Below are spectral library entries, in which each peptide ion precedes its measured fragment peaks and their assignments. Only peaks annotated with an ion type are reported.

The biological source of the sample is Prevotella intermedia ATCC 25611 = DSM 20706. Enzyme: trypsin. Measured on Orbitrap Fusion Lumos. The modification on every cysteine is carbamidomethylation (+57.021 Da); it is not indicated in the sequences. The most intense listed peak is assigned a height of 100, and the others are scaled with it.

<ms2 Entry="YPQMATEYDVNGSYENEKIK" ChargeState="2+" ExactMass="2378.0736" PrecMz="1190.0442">
<mass>129.102 136.075 147.113 226.119 233.128 243.113 260.105 261.124 357.159 371.171 388.290 389.182 428.196 520.223 529.244 563.264 591.259 631.380 821.349 1010.512 1067.539 1099.437 1181.578 1280.645 1395.676 1558.735 1687.774 1788.819 1859.873</mass>
<int>55 39 18 100 36 17 18 19 57 36 25 29 41 26 17 20 23 37 22 18 33 21 51 33 29 46 24 44 26</int>
<label>"y1-H2O" "immonium Y" "y1" "int(PQ)" "a2" "b2-H2O" "int(QM)" "b2" "int(PQM)" "b3-H2O" "y3" "b3" "int(PQMA)" "b4" "int(PQMAT)" "a5" "b5" "y5" "b7" "y8" "y9" "b9" "y10" "y11" "y12" "y13" "y14" "y15" "y16"</label>
</ms2>
Match confidence: 0.99

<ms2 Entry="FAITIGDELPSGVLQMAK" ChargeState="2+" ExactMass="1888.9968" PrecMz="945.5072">
<mass>120.080 129.102 130.086 147.112 185.128 187.144 191.117 197.128 215.139 218.150 219.112 242.149 268.165 286.139 286.175 302.099 332.196 341.181 349.190 387.186 415.182 415.233 433.244 454.266 460.222 477.248 528.318 573.310 582.323 590.333 746.425 833.453 847.420 912.502 930.506 1043.594 1154.621 1287.657 1344.680 1457.760 1558.801</mass>
<int>16 10 4 7 4 15 16 14 15 5 42 8 11 4 7 6 13 13 11 6 7 46 20 13 7 14 6 4 14 26 6 4 4 4 100 29 5 10 57 13 8</int>
<label>"immonium F" "y1-H2O" "y1-NH3" "y1" "int(AI)" "int(IT-CO)" "a2" "int(IT-H2O)" "int(IT)" "y2" "b2" "int(LQ)" "int(AIT-H2O)" "int(IGD)" "int(AIT)" "int(GDE)" "b3" "int(PSGV)" "y3" "int(TIGD)" "int(IGDE)" "b4-H2O" "b4" "int(PSGVL)" "y4-NH3" "y4" "b5-H2O" "y5-NH3" "int(PSGVLQ)" "y5" "y7" "y8" "b8" "y9-H2O" "y9" "y10" "y11-H2O" "y12" "y13" "y14" "y15"</label>
</ms2>
Match confidence: 0.99

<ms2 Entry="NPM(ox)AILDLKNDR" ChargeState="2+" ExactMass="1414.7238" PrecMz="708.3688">
<mass>175.118 212.102 290.145 430.177 543.257 619.348 651.346 760.394 873.477 986.563 1057.594</mass>
<int>56 37 74 39 29 29 51 48 100 49 60</int>
<label>"y1" "b2" "y2" "b4" "b5" "y11-CH4SO++" "y11++" "y6" "y7" "y8" "y9"</label>
</ms2>
Match confidence: 0.99